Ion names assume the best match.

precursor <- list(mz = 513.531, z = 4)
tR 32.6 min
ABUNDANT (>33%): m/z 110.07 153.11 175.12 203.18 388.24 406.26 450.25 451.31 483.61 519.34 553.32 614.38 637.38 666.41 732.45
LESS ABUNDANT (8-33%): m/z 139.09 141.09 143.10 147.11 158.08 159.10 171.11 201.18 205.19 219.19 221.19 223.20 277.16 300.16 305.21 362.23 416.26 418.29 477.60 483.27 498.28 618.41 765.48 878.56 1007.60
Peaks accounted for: y1 at 175.12, y3 at 416.26, y4 at 553.32, y4(2+) at 277.16, y5 at 666.41, y6 at 765.48, y7 at 878.56, y8 at 1007.60, imm(H) at 110.07
Possible sequences:
* [iTRAQ8plex]-TPGAM[Oxidation]EHELVLHQLR	0.98
Monoisotopic mass: 2050.0936 Da
Explained intensity: 22%
Bonds covered: 7 of 14
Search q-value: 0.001
Observed mass: 2050.095 Da

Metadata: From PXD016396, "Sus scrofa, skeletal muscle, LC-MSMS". Organism of origin: Sus scrofa domesticus. Conditions of this sample: run type: fraction series; strain: Duroc x Landrace x Large White crossbred; material: longissimus dorsi skeletal muscle; multiplexed diets: control (1.31% lysine), lysine deficiency (0.83% lysine), lysine rescue, pooled reference; fraction: 12. The peptides result from digestion with trypsin. Setup: Orbitrap Fusion, HCD.